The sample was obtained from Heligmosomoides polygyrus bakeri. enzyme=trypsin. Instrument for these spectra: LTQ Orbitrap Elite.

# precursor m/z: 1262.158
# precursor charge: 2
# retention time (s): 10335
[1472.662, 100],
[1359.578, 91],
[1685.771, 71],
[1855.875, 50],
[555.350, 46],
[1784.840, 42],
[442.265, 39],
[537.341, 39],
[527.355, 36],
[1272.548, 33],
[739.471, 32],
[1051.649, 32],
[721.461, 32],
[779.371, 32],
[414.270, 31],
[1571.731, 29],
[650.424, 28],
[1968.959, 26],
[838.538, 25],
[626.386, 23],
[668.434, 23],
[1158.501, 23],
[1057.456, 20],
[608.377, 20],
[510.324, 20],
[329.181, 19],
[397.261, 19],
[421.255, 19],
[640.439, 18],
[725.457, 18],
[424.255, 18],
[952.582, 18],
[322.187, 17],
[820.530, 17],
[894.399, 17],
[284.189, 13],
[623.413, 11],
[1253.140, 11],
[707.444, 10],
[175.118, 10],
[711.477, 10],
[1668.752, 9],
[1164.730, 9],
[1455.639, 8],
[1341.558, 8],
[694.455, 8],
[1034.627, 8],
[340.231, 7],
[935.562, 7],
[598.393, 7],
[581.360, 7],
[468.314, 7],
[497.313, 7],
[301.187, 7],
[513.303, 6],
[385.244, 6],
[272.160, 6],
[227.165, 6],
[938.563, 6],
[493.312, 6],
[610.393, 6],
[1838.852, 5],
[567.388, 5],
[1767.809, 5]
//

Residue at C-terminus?
Arginine, symbol R.

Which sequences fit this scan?
1. LGTGLLLAVNVLSNTYDNEDVFR | 99%

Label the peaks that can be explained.
175.12 is y1, 322.19 is y2, 421.26 is y3, 779.37 is y6, 894.40 is y7, 1057.46 is y8, 1158.50 is y9, 1272.55 is y10, 1359.58 is y11, 1472.66 is y12, 1571.73 is y13, 1685.77 is y14, 1784.84 is y15, 1855.88 is y16, 1968.96 is y17, 272.16 is b3, 329.18 is b4, 442.27 is b5, 555.35 is b6, 668.43 is b7, 739.47 is b8, 838.54 is b9, 952.58 is b10, 1051.65 is b11, 1164.73 is b12, 1341.56 is y11-H2O, 1455.64 is y12-NH3, 1668.75 is y14-NH3, 1767.81 is y15-NH3, 1838.85 is y16-NH3, 424.26 is b5-H2O, 537.34 is b6-H2O, 650.42 is b7-H2O, 721.46 is b8-H2O, 820.53 is b9-H2O, 935.56 is b10-NH3, 1034.63 is b11-NH3, 301.19 is a4, 414.27 is a5, 527.36 is a6, 640.44 is a7, 711.48 is a8, 1253.14 is p-H2O^2, 385.24 is int. TGLL

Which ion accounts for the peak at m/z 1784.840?
m/z 1784.840 is due to y15, that is, the last 15 residues (VNVLSNTYDNEDVFR), charge 1+.

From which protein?
GLOBIN domain-containing protein (HPBE_LOCUS21819, A0A183GH14), residues 88 to 110; it is shared, with other genes numbering 3.

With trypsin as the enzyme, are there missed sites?
Missed sites: 0.